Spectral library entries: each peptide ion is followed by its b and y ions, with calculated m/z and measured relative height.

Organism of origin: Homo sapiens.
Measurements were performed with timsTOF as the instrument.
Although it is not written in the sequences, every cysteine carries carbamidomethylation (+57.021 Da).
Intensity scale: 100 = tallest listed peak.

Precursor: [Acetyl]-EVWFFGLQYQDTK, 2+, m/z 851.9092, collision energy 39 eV
```
peak(271.129, 38.7) b2
peak(363.187, 56.5) y3
peak(457.208, 100.0) b3
peak(491.246, 91.1) y4
peak(604.277, 52.4) b4
peak(654.309, 42.8) y5
peak(751.345, 52.4) b5
peak(782.368, 72.0) y6
peak(808.366, 19.0) b6
peak(895.452, 50.0) y7
peak(921.451, 44.7) b7
peak(952.473, 54.8) y8
peak(1049.509, 32.2) b8
peak(1099.542, 53.6) y9
peak(1246.610, 31.0) y10
peak(1432.690, 22.0) y11
```

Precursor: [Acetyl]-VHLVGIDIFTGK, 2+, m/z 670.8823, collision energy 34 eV
```
peak(279.145, 25.8) b2
peak(305.182, 55.8) y3
peak(392.229, 47.7) b3
peak(452.250, 36.9) y4
peak(491.298, 46.9) b4
peak(548.319, 26.5) b5
peak(565.334, 41.9) y5
peak(661.403, 27.7) b6
peak(680.361, 36.5) y6
peak(776.430, 75.0) b7
peak(793.445, 56.9) y7
peak(850.467, 51.6) y8
peak(889.514, 14.6) b8
peak(949.535, 100.0) y9
peak(1036.583, 33.8) b9
peak(1062.619, 22.7) y10
peak(1137.630, 16.9) b10
peak(1199.678, 20.0) y11
```

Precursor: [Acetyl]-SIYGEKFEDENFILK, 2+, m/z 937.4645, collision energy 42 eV
```
peak(373.281, 70.1) y3
peak(406.197, 25.5) b3
peak(463.219, 53.3) b4
peak(520.349, 53.3) y4
peak(634.392, 27.2) y5
peak(720.356, 31.5) b6
peak(763.435, 100.0) y6
peak(878.462, 36.4) y7
peak(996.467, 38.6) b8
peak(1007.504, 29.3) y8
peak(1111.494, 32.6) b9
peak(1154.573, 16.8) y9
peak(1282.668, 25.0) y10
peak(1354.580, 29.9) b11
peak(1468.732, 28.3) y12
peak(1614.732, 22.8) b13
```

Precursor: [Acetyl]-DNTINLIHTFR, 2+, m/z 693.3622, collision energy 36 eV
```
peak(272.088, 60.4) b2
peak(322.187, 73.6) y2
peak(373.135, 96.2) b3
peak(423.235, 47.2) y3
peak(486.219, 50.9) b4
peak(560.294, 81.7) y4
peak(600.262, 49.7) b5
peak(673.378, 54.1) y5
peak(713.346, 100.0) b6
peak(786.462, 63.5) y6
peak(900.505, 81.7) y7
peak(963.489, 32.1) b8
peak(1013.589, 45.9) y8
peak(1064.537, 32.1) b9
peak(1114.637, 23.3) y9
peak(1228.680, 22.0) y10
```